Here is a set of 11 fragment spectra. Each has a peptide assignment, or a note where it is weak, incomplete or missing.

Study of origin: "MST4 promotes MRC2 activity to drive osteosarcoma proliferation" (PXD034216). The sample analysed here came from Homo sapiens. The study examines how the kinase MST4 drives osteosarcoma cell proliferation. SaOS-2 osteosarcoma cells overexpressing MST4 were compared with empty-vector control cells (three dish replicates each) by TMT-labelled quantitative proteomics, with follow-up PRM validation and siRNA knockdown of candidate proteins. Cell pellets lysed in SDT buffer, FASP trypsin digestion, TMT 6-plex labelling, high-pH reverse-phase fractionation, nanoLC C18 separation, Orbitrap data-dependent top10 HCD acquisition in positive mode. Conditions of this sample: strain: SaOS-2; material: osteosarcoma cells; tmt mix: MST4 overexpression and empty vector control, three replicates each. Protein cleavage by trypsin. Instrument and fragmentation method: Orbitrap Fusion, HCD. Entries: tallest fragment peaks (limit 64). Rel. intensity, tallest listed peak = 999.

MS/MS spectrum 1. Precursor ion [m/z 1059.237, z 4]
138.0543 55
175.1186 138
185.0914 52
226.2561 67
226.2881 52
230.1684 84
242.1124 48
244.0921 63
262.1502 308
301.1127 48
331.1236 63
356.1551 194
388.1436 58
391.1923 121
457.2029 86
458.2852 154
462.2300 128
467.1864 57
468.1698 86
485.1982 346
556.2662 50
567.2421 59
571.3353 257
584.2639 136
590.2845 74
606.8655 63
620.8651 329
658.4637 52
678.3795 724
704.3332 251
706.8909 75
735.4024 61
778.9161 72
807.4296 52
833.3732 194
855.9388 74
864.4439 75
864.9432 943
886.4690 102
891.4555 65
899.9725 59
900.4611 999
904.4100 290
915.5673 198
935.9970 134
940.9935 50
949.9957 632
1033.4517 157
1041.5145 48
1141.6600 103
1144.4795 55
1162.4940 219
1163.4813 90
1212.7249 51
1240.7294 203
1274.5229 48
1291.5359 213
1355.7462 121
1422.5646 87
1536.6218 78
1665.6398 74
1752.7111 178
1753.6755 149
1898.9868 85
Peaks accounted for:
ion	m/z
y1	175.1186
int PS	185.0914
tag ion	230.1684
int PSG	242.1124
int NE	244.0921
y2	262.1502
int GNE	301.1127
int SEN	331.1236
int PSGN	356.1551
int SGNE	388.1436
y3	391.1923
b4²⁺	458.2852
y4	462.2300
int PSGNE	485.1982
b6²⁺	571.3353
int PSGNEV	584.2639
y5	590.2845
b7²⁺	620.8651
b2	658.4637
b8²⁺	678.3795
y6	704.3332
b9²⁺	706.8909
b10²⁺	735.4024
b11²⁺	778.9161
b12²⁺	807.4296
y7	833.3732
b13-H2O²⁺	855.9388
b13²⁺	864.9432
b14-H2O²⁺	891.4555
b14²⁺	900.4611
y8	904.4100
b4	915.5673
b15-H2O²⁺	940.9935
b15²⁺	949.9957
y9	1033.4517
b6	1141.6600
y10-H2O	1144.4795
y10	1162.4940
a7	1212.7249
b7	1240.7294
y11	1291.5359
b8	1355.7462
y12	1422.5646
y13	1536.6218
b15	1898.9868
Likeliest peptide: [+229.1629]-AK[+229.1629]QEPEVN[+0.9840]GGSGDAVPSGNEVSENMEEEAENQAESR
Probability: 99%
Close rivals: none close
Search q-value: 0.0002
Taxon: Homo sapiens
Observed mass: 4232.919 Da

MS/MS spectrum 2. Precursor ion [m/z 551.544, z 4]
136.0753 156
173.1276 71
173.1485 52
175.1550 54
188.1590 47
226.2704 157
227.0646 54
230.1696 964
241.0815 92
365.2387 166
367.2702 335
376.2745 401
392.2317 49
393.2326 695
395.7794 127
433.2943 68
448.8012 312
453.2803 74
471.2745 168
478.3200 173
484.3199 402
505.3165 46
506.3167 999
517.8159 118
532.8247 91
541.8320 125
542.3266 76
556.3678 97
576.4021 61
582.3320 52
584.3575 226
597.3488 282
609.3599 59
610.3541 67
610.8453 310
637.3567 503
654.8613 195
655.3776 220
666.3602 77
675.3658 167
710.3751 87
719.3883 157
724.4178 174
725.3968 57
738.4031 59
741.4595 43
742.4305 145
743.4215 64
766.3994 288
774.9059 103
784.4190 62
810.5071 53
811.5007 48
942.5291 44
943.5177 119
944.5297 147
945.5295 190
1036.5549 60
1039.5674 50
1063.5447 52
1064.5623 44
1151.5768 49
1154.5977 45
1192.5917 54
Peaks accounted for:
ion	m/z
imm Y	136.0753
int DE[-18.0106]	227.0646
tag ion	230.1696
a1	365.2387
y2²⁺	367.2702
y1	376.2745
b1	393.2326
y3²⁺	448.8012
a2	478.3200
y4²⁺	484.3199
b2	506.3167
y5-H2O²⁺	532.8247
y5²⁺	541.8320
y6²⁺	597.3488
a3	609.3599
b3	637.3567
y7²⁺	654.8613
y8-H2O²⁺	710.3751
y8²⁺	719.3883
a4	738.4031
b4	766.3994
y9-H2O²⁺	774.9059
Likeliest peptide: [+229.1629]-YLMEEDE[-18.0106]DAYK[+229.1629]K[+229.1629]
Probability: 55%
Close rivals: [+229.1629]-YLMEEDED[-18.0106]AYK[+229.1629]K[+229.1629] (30%)
The peaks do not settle the modification site.
Taxon: Homo sapiens
Observed mass: 2202.147 Da

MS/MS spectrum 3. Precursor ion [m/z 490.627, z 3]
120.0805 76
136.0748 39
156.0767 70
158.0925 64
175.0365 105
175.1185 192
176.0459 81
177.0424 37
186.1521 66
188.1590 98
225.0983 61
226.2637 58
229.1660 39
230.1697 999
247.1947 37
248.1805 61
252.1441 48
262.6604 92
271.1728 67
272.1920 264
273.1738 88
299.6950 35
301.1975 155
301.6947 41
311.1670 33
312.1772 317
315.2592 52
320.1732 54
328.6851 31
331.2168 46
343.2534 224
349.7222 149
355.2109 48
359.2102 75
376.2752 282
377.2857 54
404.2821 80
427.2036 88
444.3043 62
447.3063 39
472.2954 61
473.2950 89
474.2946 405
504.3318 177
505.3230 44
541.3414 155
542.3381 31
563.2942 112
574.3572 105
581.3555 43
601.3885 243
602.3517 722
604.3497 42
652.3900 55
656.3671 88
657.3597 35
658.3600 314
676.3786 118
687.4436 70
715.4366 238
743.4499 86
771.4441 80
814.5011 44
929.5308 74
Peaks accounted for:
ion	m/z
tag ion	230.1697
y4²⁺	301.1975
a1	331.2168
y5²⁺	349.7222
b1	359.2102
y1	376.2752
a2	444.3043
y2	447.3063
b2	472.2954
y3	504.3318
y4	601.3885
b4	658.3600
a5	743.4499
b5	771.4441
Likeliest peptide: [+229.1629]-ELEGLPPGAK[+229.1629] as its M+1 isotope
Probability: 90%
Close rivals: none close
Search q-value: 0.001
Taxon: Homo sapiens
Observed mass: 1468.859 Da (M+1 peak)

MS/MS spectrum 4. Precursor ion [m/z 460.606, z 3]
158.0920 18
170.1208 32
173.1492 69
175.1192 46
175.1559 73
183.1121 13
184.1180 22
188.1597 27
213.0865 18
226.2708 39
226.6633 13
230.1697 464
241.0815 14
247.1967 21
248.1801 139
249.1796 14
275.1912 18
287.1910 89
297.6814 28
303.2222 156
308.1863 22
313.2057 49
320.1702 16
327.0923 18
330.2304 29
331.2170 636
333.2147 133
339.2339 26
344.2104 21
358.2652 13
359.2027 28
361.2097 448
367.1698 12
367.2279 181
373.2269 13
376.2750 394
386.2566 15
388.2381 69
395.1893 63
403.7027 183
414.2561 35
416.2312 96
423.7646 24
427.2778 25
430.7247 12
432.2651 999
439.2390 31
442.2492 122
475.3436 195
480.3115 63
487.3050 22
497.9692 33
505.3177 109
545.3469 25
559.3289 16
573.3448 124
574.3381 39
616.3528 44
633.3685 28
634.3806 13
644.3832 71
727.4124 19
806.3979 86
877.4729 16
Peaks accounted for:
ion	m/z
b1²⁺	184.1180
tag ion	230.1697
b3²⁺	297.6814
int ND[-18.0106]D	327.0923
a1	339.2339
y1-H2O	358.2652
b1	367.2279
y1	376.2750
b5-NH3²⁺	395.1893
b5²⁺	403.7027
y2	475.3436
b2	480.3115
b5	806.3979
Likeliest peptide: [+229.1629]-HLND[-18.0106]DVVK[+229.1629]
Probability: 45%
Close rivals: [+229.1629]-HLNDD[-18.0106]VVK[+229.1629] (45%)
The peaks do not settle the modification site.
Taxon: Homo sapiens
Observed mass: 1378.796 Da

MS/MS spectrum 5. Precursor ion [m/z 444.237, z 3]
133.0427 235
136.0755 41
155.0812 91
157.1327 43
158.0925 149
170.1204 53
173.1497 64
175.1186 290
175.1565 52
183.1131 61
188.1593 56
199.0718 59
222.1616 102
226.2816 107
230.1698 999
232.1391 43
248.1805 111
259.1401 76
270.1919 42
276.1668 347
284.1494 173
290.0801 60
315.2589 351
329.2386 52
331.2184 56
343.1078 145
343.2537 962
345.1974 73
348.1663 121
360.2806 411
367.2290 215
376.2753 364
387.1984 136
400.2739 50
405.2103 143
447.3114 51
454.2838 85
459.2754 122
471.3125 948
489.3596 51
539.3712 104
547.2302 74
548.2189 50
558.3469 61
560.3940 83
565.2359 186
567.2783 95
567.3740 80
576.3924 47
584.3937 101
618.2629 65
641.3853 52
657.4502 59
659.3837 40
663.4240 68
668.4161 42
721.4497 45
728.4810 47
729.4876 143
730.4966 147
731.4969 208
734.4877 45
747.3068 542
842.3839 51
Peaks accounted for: none
Likeliest peptide: no peptide assigned
Observed mass: 1329.689 Da

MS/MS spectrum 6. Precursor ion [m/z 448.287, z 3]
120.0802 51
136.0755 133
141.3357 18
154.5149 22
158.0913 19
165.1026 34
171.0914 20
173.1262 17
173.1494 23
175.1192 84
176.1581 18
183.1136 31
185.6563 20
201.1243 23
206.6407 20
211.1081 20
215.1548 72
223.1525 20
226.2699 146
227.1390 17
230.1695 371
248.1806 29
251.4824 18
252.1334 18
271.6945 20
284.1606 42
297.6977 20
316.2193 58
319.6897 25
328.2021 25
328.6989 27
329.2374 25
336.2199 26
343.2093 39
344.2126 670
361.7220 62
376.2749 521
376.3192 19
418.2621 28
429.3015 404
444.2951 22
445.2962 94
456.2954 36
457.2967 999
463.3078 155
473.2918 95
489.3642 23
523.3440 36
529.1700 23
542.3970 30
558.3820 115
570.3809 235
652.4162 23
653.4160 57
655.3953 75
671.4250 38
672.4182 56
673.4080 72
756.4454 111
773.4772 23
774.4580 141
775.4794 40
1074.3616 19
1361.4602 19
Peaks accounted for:
ion	m/z
int LS[-18.0106]-H2O	165.1026
int LS[-18.0106]	183.1136
y2²⁺	223.1525
tag ion	230.1695
a1	316.2193
y4-NH3²⁺	328.2021
b1	344.2126
y1	376.2749
a2	429.3015
y2	445.2962
b2	457.2967
y3	558.3820
b3	570.3809
b4-H2O	653.4160
y4-NH3	655.3953
b4	671.4250
y4	672.4182
y5-NH3	756.4454
y5	773.4772
Likeliest peptide: [+229.1629]-NIITNLS[-18.0106]K[+229.1629]
Probability: 60%
Close rivals: none close
Observed mass: 1341.839 Da

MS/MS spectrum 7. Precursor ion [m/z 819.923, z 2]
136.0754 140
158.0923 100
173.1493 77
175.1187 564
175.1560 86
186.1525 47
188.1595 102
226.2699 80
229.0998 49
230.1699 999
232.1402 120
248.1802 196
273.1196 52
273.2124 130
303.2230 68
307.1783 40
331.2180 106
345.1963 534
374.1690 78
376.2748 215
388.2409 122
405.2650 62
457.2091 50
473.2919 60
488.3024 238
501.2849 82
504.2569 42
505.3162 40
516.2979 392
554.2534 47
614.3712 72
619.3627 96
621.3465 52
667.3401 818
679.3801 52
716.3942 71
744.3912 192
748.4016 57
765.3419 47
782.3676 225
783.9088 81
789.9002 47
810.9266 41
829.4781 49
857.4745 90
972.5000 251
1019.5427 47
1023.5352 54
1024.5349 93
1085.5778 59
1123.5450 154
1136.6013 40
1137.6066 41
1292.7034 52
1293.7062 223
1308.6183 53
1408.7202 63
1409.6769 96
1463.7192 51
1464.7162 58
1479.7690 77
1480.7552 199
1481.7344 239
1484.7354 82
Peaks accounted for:
ion	m/z
imm Y	136.0754
y1-NH3	158.0923
y1	175.1187
int PM	229.0998
tag ion	230.1699
y2-NH3	273.1196
a1	303.2230
b1	331.2180
y3-NH3	374.1690
b2	388.2409
int PMIN[+0.9840]	457.2091
a3	488.3024
b3	516.2979
y4	554.2534
y5	667.3401
a5	716.3942
b5	744.3912
y6-NH3	765.3419
y6	782.3676
a6	829.4781
b6	857.4745
b7	972.5000
b8	1085.5778
y9	1123.5450
y11	1308.6183
b11	1464.7162
Likeliest peptide: [+229.1629]-TGQPMIN[+0.9840]LYTDR
Probability: 99%
Close rivals: none close
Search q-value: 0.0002
Taxon: Homo sapiens
Observed mass: 1637.831 Da

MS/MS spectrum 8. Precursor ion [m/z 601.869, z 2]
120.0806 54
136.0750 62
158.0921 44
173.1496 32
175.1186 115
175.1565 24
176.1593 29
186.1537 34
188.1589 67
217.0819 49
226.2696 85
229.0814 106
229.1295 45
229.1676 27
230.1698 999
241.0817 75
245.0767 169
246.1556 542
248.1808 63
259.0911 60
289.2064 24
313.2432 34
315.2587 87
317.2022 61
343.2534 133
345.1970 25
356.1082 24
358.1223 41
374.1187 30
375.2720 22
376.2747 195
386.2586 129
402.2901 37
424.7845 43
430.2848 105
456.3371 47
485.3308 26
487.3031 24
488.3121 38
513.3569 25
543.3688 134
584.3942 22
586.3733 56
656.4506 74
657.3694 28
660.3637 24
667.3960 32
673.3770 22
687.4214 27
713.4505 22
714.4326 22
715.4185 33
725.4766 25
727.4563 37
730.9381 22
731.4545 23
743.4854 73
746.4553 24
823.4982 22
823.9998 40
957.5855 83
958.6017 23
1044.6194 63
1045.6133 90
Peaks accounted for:
ion	m/z
y1-NH3	158.0921
y1	175.1186
y2-NH3	229.1295
tag ion	230.1698
y2	246.1556
a1	289.2064
b1	317.2022
a2	402.2901
b2	430.2848
b3	543.3688
b4	656.4506
y6	660.3637
b5-H2O	725.4766
b5	743.4854
b7	957.5855
Likeliest peptide: [+229.1629]-SLLLSVN[+0.9840]AR
Probability: 99%
Close rivals: none close
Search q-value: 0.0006
Taxon: Homo sapiens
Observed mass: 1201.723 Da

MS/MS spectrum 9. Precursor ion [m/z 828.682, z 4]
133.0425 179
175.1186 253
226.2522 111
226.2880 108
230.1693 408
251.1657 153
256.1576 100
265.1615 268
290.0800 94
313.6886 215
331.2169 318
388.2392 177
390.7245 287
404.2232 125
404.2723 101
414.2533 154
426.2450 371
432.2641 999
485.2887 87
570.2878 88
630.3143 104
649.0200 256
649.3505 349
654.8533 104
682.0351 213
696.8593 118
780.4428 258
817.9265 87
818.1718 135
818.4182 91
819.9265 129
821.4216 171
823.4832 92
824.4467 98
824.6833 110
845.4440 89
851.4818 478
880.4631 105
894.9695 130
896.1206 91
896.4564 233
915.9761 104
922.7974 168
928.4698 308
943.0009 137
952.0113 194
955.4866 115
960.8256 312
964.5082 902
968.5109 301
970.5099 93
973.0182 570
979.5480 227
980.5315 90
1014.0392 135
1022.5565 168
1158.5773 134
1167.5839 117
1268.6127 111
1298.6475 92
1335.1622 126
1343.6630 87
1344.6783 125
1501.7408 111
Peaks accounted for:
ion	m/z
imm C(cam)	133.0425
y1	175.1186
tag ion	230.1693
int C[+57.0215]E	290.0800
b1	331.2169
y3	404.2232
a2	404.2723
b2-H2O	414.2533
b2	432.2641
y5	630.3143
y18³⁺	649.0200
y18³⁺ iso1	649.3505
y12²⁺	654.8533
y19³⁺	682.0351
b6	780.4428
a7	823.4832
b7	851.4818
y16-NH3²⁺	880.4631
y25³⁺	896.1206
y25³⁺ iso1	896.4564
y17-NH3²⁺	915.9761
y26³⁺	928.4698
y27³⁺	960.8256
y18-NH3²⁺	964.5082
y9	968.5109
y18²⁺	973.0182
b8	979.5480
y19-NH3²⁺	1014.0392
y19²⁺	1022.5565
y21-NH3²⁺	1158.5773
b10	1268.6127
y25-NH3²⁺	1335.1622
y25²⁺	1343.6630
Likeliest peptide: [+229.1629]-TTPPPGAQC[+57.0215]EVPASPQRPSRPGALPEQTR
Probability: 99%
Close rivals: none close
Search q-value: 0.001
Taxon: Homo sapiens
Observed mass: 3310.699 Da

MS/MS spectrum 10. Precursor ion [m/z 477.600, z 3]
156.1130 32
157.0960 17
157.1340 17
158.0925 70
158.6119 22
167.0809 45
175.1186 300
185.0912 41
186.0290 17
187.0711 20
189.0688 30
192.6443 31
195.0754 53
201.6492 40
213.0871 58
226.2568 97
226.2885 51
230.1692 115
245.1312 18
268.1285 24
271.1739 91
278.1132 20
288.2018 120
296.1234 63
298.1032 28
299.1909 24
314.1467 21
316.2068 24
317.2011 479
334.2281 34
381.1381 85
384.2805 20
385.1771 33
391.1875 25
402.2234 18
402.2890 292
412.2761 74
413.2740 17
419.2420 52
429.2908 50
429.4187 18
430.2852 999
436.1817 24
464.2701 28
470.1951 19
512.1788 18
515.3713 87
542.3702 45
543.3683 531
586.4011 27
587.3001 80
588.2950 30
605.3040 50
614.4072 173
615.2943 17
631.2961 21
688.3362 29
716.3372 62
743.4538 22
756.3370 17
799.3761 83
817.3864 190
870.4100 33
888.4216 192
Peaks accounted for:
ion	m/z
y1-NH3	158.0925
y1	175.1186
int ET[-18.0106]-CO	185.0912
int EG	187.0711
int GM	189.0688
int ET[-18.0106]-H2O	195.0754
int ET[-18.0106]	213.0871
tag ion	230.1692
int ML	245.1312
y2-NH3	271.1739
y2	288.2018
b1	317.2011
a2	402.2890
b2-H2O	412.2761
y3	419.2420
b2	430.2852
a3	515.3713
b3	543.3683
y5-H2O	587.3001
y5	605.3040
b4	614.4072
y6	688.3362
b5	743.4538
y7-H2O	799.3761
y7	817.3864
y8-H2O	870.4100
y8	888.4216
Likeliest peptide: [+229.1629]-SILAET[-18.0106]EGMLR
Probability: 85%
Close rivals: none close
Taxon: Homo sapiens
Observed mass: 1429.778 Da

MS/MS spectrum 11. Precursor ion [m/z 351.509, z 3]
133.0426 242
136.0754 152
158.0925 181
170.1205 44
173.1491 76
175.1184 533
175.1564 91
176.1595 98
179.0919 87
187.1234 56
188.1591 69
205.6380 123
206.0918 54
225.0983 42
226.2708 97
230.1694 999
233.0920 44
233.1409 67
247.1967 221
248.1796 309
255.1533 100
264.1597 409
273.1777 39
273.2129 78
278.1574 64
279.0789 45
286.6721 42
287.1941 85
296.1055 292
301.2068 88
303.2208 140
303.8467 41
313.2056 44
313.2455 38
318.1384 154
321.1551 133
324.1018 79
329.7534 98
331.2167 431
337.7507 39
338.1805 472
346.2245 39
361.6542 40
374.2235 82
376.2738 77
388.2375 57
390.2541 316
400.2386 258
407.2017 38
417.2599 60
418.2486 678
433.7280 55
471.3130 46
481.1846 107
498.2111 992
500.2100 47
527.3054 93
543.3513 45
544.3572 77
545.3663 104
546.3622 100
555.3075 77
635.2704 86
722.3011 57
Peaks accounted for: none
Likeliest peptide: none found
Observed mass: 1051.505 Da